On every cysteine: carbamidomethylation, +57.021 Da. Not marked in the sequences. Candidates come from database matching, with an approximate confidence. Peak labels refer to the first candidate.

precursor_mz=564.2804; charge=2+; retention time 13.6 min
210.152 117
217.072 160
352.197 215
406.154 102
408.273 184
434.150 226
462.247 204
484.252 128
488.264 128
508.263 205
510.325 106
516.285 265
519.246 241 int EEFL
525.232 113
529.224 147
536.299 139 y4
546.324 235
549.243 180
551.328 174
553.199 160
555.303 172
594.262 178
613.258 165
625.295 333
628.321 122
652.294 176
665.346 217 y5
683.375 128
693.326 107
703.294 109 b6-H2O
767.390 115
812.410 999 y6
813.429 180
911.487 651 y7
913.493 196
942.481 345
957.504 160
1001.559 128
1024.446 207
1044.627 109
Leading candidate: SEVFEEFLK
Est. probability: 98%
Mods: none; Chemical formula: C53H78N10O17; Protein: EF-hand calcium-binding domain-containing protein 5 (Efcab5, A0JP43); Residues: 131-139; Protein's organism: Mus musculus; Residues whose order the peaks leave open: S1-E2, E6-K9

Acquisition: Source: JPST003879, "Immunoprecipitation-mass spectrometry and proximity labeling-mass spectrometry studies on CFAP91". The sample analysed here came from Mus musculus. Recorded for this sample: method: nanoLC-MS/MS, timsTOF Pro. Proteolytic enzyme: trypsin.